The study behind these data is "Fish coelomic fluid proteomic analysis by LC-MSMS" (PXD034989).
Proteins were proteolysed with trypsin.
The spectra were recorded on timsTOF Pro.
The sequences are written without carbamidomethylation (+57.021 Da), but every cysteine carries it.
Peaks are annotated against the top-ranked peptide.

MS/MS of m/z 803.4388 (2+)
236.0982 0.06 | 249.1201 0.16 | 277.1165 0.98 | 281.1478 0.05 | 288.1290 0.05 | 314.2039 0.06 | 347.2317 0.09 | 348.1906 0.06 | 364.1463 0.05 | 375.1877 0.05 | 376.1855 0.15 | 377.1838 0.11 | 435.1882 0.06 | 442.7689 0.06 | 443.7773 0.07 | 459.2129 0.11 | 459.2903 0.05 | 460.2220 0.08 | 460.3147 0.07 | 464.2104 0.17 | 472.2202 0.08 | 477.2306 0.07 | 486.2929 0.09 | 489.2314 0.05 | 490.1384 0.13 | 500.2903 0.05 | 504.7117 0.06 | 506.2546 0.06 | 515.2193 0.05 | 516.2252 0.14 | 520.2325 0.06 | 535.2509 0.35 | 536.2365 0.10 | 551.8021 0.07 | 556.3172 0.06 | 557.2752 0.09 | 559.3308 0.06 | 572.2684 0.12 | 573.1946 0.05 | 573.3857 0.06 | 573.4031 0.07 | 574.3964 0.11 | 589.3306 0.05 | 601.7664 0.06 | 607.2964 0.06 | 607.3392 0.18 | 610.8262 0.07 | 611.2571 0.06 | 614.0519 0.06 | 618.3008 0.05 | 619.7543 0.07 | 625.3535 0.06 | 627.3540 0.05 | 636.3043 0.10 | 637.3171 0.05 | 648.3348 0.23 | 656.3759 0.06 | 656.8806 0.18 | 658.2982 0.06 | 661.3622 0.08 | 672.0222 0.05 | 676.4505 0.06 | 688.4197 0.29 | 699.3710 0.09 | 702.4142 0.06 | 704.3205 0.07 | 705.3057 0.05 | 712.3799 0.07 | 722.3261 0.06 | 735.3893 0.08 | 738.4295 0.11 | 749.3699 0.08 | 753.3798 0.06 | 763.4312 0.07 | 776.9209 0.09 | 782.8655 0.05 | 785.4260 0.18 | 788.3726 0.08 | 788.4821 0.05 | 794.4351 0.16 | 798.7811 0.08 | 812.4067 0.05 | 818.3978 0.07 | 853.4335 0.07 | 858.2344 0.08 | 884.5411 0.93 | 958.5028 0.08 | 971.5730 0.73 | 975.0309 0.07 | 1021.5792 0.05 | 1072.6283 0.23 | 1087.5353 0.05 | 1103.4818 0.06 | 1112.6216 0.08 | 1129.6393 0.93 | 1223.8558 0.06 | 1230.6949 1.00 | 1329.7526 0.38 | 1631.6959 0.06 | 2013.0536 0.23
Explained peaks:
y12	1230.69
b2	277.12
y11	1129.64
y8	884.54
y9	971.57
y13	1329.75
y6	688.42
y10	1072.63
y12-NH3^2	607.34
y13-NH3^2	656.88
a2	249.12
precursor-H2O^2	794.44
b3	376.19
y3	347.23
y9^2	486.29
y11-NH3	1112.62
y5	573.40
b4	477.23
b7-H2O	704.32
y4	460.31
y11-H2O^2	556.32
y8^2	442.77
PVDLLS internal	625.35
b7	722.33
y13-H2O^2	656.38
a3	348.19
LLS internal	314.20
Proposed sequence: FEVTGTSPVDLLSIK
Confidence in the match: about even
Competing matches: FEVTGTSPVDLLSLK (about even)